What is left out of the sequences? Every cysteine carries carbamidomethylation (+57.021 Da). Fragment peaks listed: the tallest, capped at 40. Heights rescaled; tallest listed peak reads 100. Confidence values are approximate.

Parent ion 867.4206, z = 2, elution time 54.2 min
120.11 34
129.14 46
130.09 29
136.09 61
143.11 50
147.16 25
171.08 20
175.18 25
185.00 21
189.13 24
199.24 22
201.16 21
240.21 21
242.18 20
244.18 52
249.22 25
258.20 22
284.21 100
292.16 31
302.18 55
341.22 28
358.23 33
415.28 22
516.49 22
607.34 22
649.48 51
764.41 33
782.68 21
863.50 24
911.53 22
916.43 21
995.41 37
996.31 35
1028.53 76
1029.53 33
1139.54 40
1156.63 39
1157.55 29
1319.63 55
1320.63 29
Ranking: {"TSILYQYTDGSFNPK": 0.99}
Mods: none
Chemical formula: C79H116N18O26
Calculated monoisotopic mass: 1732.8308 Da
Precursor error: -2.4 ppm
Explained intensity: 64%
Bond coverage: 10 of 14
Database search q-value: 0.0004
Source protein: small monomeric GTPase (A0A913X580)
Location: 25-39
Species: Exaiptasia diaphana
Observed mass: 1732.827 Da
Order not fixed by the main ion series: T1-S2, Y7-T8, G10-F12
Interpreted peaks: 120.11 [imm. F] | 129.14 [y1-H2O] | 136.09 [imm. Y] | 147.16 [y1] | 171.08 [b2-H2O] | 189.13 [b2] | 244.18 [y2] | 284.21 [b3-H2O] | 302.18 [b3] | 341.22 [y3-NH3] | 358.23 [y3] | 415.28 [b4] | 649.48 [y6] | 764.41 [y7] | 1028.53 [y9] | 1029.53 [y9 13C] | 1139.54 [y10-NH3] | 1156.63 [y10] | 1157.55 [y10 13C] | 1319.63 [y11] | 1320.63 [y11 13C]

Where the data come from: Derived from Exaiptasia diaphana. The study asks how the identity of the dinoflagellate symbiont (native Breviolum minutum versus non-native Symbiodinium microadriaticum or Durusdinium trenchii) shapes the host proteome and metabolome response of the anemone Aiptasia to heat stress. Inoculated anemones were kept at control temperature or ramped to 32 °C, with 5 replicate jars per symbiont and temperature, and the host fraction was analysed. Conditions of this sample: material: host tissue fraction (symbionts removed). The proteins had been digested by trypsin. MS2 spectra: HCD, acquired on Orbitrap Fusion Lumos. The fragment scans are low resolution (about ±0.5 m/z).